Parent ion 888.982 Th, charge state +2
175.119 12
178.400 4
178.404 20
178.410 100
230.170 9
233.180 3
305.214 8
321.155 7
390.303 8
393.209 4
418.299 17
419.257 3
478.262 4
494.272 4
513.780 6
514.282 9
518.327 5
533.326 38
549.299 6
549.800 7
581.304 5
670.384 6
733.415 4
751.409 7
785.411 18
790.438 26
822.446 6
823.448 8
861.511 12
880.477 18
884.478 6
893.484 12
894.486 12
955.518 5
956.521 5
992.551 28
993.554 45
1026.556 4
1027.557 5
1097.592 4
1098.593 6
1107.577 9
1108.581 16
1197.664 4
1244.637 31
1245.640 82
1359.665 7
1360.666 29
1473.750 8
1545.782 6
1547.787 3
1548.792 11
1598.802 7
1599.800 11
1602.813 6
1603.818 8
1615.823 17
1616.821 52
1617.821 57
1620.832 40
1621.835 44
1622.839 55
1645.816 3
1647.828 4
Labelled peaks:
m/z 175.119: y1
m/z 494.272: y4
m/z 581.304: y5
m/z 751.409: y7
m/z 822.446: y8
m/z 893.484: y9
m/z 992.551: y10
m/z 1107.577: y11
m/z 1244.637: y12
m/z 1359.665: y13
m/z 418.299: b1
m/z 533.326: b2
m/z 670.384: b3
m/z 785.411: b4
m/z 884.478: b5
m/z 955.518: b6
m/z 1026.556: b7
m/z 513.780: b7²⁺
m/z 1097.592: b8
m/z 549.299: b8²⁺
m/z 321.155: y2-NH3
m/z 390.303: a1
m/z 305.214: whole tag
m/z 549.800: b8²⁺ iso1
m/z 894.486: y9 iso1
m/z 956.521: b6 iso1
m/z 1027.557: b7 iso1
m/z 1098.593: b8 iso1
Candidate peptides: {"[TMTpro]-LDHDVAAAVSGVYR": "high, 99%"}
PTMs: a TMTpro tag on the N-terminus
Elemental formula: C72[13C]7H126N20[15N]2O24
Share of listed intensity explained: 28%
Backbone bonds with an ion: 11 of 13
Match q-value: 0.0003
Precursor neutral mass: 1775.949 Da

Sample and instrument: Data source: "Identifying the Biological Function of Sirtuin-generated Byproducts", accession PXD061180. Origin (species): Homo sapiens. The peptides result from digestion with trypsin. Recorded with HCD fragmentation (instrument: Orbitrap Fusion Lumos).